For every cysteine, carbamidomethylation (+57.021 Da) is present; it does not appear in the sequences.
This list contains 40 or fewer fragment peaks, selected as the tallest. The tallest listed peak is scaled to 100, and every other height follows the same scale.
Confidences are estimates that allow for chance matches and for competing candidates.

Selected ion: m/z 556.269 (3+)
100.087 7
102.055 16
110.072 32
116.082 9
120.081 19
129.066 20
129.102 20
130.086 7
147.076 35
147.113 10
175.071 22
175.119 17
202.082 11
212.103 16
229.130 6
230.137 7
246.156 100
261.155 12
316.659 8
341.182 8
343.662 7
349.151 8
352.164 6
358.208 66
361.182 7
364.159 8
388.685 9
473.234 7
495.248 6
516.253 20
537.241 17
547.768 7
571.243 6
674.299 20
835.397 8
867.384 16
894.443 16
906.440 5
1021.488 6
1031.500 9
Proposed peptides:
1) SSNSFIHGAGHVDPNK (0.90)
Theoretical neutral mass: 1665.7859 Da | Share of listed intensity explained: 54% | Bond coverage: 7 of 15 | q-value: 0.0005
Peak labels: 147.113 -> y(1), 261.155 -> y(2), 358.208 -> y(3), 473.234 -> y(4), 894.443 -> y(9), 1031.500 -> y(10), 516.253 -> y(10)(2+), 175.071 -> b(2), 129.102 -> y(1)-H2O, 130.086 -> y(1)-NH3, 341.182 -> y(3)-NH3, 147.076 -> a(2), 129.066 -> int(GA), 202.082 -> int(SN), 212.103 -> int(PN), 349.151 -> int(NSF), 352.164 -> int(HVD), 110.072 -> imm(H), 120.081 -> imm(F)

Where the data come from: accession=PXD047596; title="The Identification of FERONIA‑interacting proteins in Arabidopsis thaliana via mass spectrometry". The sample analysed here came from Arabidopsis thaliana. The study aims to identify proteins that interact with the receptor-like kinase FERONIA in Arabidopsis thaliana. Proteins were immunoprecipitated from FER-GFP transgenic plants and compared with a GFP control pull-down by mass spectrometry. The proteins were cleaved with trypsin. The instrument in this experiment was Q Exactive HF-X; ions were fragmented by HCD.